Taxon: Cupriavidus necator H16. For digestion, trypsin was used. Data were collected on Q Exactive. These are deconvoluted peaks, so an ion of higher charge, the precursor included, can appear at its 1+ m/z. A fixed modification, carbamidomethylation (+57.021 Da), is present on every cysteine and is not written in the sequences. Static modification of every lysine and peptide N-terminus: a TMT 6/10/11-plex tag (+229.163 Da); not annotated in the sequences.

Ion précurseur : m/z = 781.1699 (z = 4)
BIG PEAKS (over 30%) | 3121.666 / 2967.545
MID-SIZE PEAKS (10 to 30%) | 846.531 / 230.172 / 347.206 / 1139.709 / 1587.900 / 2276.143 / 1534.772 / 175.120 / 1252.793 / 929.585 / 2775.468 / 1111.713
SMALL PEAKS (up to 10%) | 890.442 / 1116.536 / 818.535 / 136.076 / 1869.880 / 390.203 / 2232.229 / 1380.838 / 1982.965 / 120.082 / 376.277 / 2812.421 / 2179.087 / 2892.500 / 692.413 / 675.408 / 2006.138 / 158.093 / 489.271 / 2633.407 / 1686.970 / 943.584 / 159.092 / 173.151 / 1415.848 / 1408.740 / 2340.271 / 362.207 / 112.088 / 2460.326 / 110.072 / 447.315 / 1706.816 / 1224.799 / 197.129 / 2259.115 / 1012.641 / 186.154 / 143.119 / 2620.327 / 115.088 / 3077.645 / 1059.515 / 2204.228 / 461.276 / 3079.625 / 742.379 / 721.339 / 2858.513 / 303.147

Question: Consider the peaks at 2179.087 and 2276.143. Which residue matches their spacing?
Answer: A difference of 97.056 is observed; it matches proline (P), residue mass 97.053.

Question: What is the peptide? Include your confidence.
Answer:
1) CVKPPVIYGDVYRPEPMTVDTAR (prob. 0.99)

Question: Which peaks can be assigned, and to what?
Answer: {"112.088": "R-NH3 immonium", "136.076": "Y immonium", "158.093": "y1-NH3", "175.120": "y1", "197.129": "internal-PV", "230.172": "whole tag", "347.206": "y3", "362.207": "a1", "390.203": "b1", "461.276": "a2", "489.271": "b2", "818.535": "a3", "846.531": "b3", "890.442": "y8", "943.584": "b4", "1111.713": "a6", "1116.536": "y10", "1139.709": "b6", "1224.799": "a7", "1252.793": "b7", "1415.848": "b8", "1534.772": "y13", "1587.900": "b10", "1686.970": "b11", "1706.816": "y15", "1869.880": "y16", "1982.965": "y17", "2006.138": "b13", "2179.087": "y19", "2204.228": "a15", "2232.229": "b15", "2259.115": "y20-NH3", "2276.143": "y20", "2460.326": "b17", "2633.407": "y21", "2775.468": "b20", "2858.513": "b21-H2O", "3121.666": "prec"}

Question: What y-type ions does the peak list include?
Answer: y1, y3, y8, y10, y13, y15, y16, y17, y19, y20 and y21.

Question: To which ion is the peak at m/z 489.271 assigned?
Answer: It is b2 at m/z 489.271: the first 2 residues (CV), charge 1+.